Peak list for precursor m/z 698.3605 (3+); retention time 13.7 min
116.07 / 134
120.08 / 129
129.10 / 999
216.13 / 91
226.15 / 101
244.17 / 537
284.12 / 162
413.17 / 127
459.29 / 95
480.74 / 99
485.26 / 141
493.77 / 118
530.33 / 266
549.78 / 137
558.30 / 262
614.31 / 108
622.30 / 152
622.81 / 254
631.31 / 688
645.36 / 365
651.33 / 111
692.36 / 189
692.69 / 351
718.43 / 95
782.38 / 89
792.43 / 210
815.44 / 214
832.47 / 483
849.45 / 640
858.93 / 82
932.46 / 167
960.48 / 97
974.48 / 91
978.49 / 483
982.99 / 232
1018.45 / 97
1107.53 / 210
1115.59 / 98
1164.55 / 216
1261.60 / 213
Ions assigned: 244.17 -> y2 +PK, 459.29 -> y4 +SK, 530.33 -> y5 +A, 645.36 -> y6 +D, 792.43 -> y7 +F, 849.45 -> y8 +G, 978.49 -> y9 +E, 1107.53 -> y10 +E, 1164.55 -> y11 +G, 1261.60 -> y12 +P, 631.31 -> y12^2, 858.93 -> y16^2, 932.46 -> y17^2 +F, 982.99 -> y18^2 +T, 718.43 -> b6, 832.47 -> b7 +N, 493.77 -> b9^2 +PG, 1115.59 -> b10 +E, 558.30 -> b10^2, 622.81 -> b11^2 +E, 651.33 -> b12^2 +G, 782.38 -> b14^2 +FD, 129.10 -> y1-H2O, 226.15 -> y2-H2O, 960.48 -> y9-H2O, 480.74 -> y9-H2O^2, 622.30 -> y12-H2O^2, 974.48 -> y18-NH3^2, 815.44 -> b7-NH3, 485.26 -> b9-NH3^2, 549.78 -> b10-NH3^2, 614.31 -> b11-NH3^2, 692.36 -> precursor-H2O^3, 692.69 -> precursor-NH3^3, 216.13 -> SK internal, 284.12 -> PGE internal, 413.17 -> PGEE internal, 120.08 -> F immonium
Putative peptide: KTFKVNNPGEEGFDASKPK (confident, 99%)
PTMs: none
Molecular formula: C93H145N25O30
Error: +0.4 ppm
Explained intensity: 98%
Cleavages seen: 14 of 18
Source protein: Leucine--tRNA ligase (leuS, B2UM29)
Location: 25-43
Measured neutral mass: 2092.060 Da
Residues the ladder does not order: K4-N6, S16-K17, P18-K19

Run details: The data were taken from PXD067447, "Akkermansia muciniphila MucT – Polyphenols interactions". Derived from Akkermansia muciniphila ATCC BAA-835. Conditions of this sample: strain: MucT (ATCC BAA-835); material: cells; medium: basal medium; treatment: vehicle control; time: 21 h. The peptides come from proteins digested with trypsin. The fragmentation method was HCD, and the measurements were made on Orbitrap Exploris 480.